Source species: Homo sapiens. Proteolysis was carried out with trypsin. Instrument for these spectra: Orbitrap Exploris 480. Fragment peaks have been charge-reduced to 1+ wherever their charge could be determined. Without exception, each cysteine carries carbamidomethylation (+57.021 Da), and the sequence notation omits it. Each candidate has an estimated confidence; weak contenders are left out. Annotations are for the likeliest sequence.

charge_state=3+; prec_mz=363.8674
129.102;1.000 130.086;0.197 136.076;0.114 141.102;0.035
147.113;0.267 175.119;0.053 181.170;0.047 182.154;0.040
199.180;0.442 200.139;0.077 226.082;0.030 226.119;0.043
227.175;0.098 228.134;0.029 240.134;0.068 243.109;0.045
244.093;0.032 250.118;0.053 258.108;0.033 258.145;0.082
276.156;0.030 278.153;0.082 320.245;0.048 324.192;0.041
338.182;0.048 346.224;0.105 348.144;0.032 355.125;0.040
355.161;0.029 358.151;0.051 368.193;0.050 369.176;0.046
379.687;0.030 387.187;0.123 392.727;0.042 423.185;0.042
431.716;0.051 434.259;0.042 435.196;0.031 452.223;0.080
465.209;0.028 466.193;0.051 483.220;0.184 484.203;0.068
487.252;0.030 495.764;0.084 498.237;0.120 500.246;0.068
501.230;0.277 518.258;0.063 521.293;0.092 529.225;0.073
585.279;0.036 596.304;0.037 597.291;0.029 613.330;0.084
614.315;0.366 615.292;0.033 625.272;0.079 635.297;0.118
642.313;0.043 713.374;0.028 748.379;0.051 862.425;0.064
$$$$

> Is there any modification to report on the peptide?
Nope.

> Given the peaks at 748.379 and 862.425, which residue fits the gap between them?
Observed difference: 114.046. Matching residue: asparagine (N). Residue mass: 114.043.

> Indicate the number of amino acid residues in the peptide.
9 residues in total.

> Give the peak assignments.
{"y(1)-18": 129.102, "y(1)-17": 130.086, "imm(Y)": 136.076, "y(1)": 147.113, "y(2)": 278.153, "y(7)^2": 431.716, "y(8)-17^2": 487.252, "y(8)^2": 495.764, "y(4)": 498.237, "y(5)": 635.297, "y(6)": 748.379, "y(7)": 862.425}

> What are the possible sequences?
1. VKNIHGYMK	99%

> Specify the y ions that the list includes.
y1, y2, y4, y5, y6, y7 and y8.